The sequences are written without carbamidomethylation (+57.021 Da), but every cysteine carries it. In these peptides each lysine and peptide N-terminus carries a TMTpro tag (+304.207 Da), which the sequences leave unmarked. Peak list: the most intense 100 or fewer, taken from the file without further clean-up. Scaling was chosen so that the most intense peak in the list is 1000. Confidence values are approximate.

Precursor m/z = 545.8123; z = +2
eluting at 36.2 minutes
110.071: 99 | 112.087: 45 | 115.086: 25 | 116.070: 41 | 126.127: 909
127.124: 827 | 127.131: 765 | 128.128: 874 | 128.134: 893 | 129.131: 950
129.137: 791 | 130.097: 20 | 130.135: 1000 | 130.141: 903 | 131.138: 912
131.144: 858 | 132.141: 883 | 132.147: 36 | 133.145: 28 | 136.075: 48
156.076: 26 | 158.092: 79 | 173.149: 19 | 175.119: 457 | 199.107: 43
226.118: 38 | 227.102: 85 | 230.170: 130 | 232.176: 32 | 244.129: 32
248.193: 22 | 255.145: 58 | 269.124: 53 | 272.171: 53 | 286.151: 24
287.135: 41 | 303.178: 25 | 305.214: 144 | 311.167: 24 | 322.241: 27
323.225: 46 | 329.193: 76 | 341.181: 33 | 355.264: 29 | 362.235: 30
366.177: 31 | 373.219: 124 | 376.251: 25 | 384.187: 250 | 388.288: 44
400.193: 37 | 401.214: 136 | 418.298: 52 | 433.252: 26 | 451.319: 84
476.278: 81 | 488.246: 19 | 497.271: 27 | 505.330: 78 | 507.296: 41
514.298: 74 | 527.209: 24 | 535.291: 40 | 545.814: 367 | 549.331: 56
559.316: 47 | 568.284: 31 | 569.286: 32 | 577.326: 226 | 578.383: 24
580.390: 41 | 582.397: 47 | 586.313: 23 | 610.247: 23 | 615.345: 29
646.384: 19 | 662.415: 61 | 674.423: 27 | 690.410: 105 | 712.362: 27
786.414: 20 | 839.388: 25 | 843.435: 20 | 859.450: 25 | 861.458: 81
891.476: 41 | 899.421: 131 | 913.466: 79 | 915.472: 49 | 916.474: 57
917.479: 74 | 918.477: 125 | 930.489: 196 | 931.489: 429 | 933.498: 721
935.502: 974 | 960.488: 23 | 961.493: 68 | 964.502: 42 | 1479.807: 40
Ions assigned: y1 175.119, y3 401.214, y4 514.298, y5 615.345, b1 362.235, b2 476.278, b3 577.326, b4 690.410, y1-NH3 158.092, y2-H2O 286.151, y2-NH3 287.135, y3-NH3 384.187, y4-NH3 497.271, y6-NH3 712.362, b3-H2O 559.316, a3 549.331, a4 662.415, prec++ 545.814, imm(R-NH3) 112.087, intact tag 305.214, tag reporter 126.127, tag reporter 127.124, tag reporter 127.131, tag reporter 128.128, tag reporter 128.134, tag reporter 129.131, tag reporter 129.137, tag reporter 130.135, tag reporter 130.141, tag reporter 131.138, tag reporter 131.144, tag reporter 132.141, tag reporter 132.147, tag reporter 133.145
Potential peptides:
#1 GNTLPER (99%)
Mods: only the fixed ones
Formula: C40[13C]7H80N12[15N]2O15
Mass error: -0.2 ppm
Backbone bonds with an ion: 5 of 6
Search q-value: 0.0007
Organism: Mus musculus
Measured neutral mass: 1089.610 Da

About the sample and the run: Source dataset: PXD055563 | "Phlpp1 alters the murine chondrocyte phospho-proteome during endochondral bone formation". This one is from Mus musculus. Sample details: material: chondrocytes; extract: total protein (unenriched); fraction: 05. Digest: trypsin. Instrument used: Orbitrap Fusion Lumos.